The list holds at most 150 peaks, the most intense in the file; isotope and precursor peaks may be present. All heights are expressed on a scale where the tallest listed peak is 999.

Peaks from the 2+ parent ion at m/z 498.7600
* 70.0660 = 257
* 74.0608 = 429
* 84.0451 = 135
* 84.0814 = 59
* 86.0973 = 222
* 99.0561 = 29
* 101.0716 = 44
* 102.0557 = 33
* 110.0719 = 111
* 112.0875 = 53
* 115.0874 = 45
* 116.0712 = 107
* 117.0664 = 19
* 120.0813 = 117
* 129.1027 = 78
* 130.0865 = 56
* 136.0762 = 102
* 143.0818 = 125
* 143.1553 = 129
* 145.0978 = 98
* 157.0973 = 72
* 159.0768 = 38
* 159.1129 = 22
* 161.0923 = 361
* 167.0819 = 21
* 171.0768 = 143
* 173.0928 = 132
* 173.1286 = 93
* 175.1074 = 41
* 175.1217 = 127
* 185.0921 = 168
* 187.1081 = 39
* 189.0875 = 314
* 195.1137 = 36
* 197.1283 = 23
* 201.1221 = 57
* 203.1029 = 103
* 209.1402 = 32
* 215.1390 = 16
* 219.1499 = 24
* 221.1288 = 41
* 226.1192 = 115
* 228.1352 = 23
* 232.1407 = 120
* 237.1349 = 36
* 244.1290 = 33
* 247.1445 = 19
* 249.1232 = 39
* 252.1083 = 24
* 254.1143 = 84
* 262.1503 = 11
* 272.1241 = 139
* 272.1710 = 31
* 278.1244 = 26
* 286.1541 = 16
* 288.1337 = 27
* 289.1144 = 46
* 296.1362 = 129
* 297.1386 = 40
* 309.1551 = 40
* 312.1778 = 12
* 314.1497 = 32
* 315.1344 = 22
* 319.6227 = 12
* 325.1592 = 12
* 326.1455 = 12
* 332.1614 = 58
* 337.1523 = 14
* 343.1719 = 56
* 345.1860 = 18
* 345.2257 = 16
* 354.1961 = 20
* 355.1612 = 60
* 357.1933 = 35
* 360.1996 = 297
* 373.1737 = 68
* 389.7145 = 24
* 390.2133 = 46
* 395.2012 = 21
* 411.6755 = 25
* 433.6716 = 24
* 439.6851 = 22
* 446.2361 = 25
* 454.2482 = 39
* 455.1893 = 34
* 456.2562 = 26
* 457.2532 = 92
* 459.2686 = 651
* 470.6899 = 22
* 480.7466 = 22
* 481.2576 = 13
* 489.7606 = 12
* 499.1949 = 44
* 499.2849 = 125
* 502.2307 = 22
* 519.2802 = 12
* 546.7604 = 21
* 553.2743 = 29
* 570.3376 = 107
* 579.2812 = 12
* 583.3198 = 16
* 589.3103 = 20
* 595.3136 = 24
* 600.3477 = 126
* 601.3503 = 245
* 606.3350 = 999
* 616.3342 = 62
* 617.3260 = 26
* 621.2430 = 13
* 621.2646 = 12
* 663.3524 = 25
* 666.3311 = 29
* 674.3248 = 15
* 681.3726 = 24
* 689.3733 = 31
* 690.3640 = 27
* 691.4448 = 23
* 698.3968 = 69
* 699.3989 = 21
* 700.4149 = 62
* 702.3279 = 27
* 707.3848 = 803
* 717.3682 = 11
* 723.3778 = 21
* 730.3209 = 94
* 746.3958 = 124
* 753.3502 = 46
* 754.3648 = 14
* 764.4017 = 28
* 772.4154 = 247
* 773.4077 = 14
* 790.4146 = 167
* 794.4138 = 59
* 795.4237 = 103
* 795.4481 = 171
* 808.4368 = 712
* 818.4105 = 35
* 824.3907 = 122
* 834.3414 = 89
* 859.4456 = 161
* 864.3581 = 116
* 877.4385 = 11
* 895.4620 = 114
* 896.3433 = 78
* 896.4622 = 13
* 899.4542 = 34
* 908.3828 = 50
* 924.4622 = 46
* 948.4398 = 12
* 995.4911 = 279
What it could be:
1. TSTTFVQGR (99%)
Modifications: none | Molecular formula: C42H69N13O15 | Calculated mass: 995.5036 Da | Error: +1.8 ppm | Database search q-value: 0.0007 | Organism: Homo sapiens | Neutral mass: 995.505 Da
Ion assignments: 74.0608 (a1), 84.0451 (imm Q-NH3), 101.0716 (imm Q), 112.0875 (imm R-NH3), 120.0813 (imm F), 161.0923 (a2), 171.0768 (b2-H2O), 175.1074 (TT-CO internal), 175.1217 (y1), 185.0921 (TT-H2O internal), 189.0875 (b2), 203.1029 (TT internal), 219.1499 (FV-CO internal), 221.1288 (TF-CO internal), 228.1352 (VQ internal), 232.1407 (y2), 247.1445 (FV internal), 249.1232 (TF internal), 272.1241 (b3-H2O), 343.1719 (y3-NH3), 354.1961 (y6 2+), 360.1996 (y3), 373.1737 (b4-H2O), 459.2686 (y4), 589.3103 (y5-NH3), 606.3350 (y5), 689.3733 (y6-H2O), 690.3640 (y6-NH3), 707.3848 (y6), 790.4146 (y7-H2O), 808.4368 (y7), 895.4620 (y8), 896.4622 (y8 13C)

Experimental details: The sample material stems from Homo sapiens. The sample: extract: MHC class I immunoprecipitated peptides. The experiment did not involve protease digestion of the sample. Spectra were acquired on orbitrap.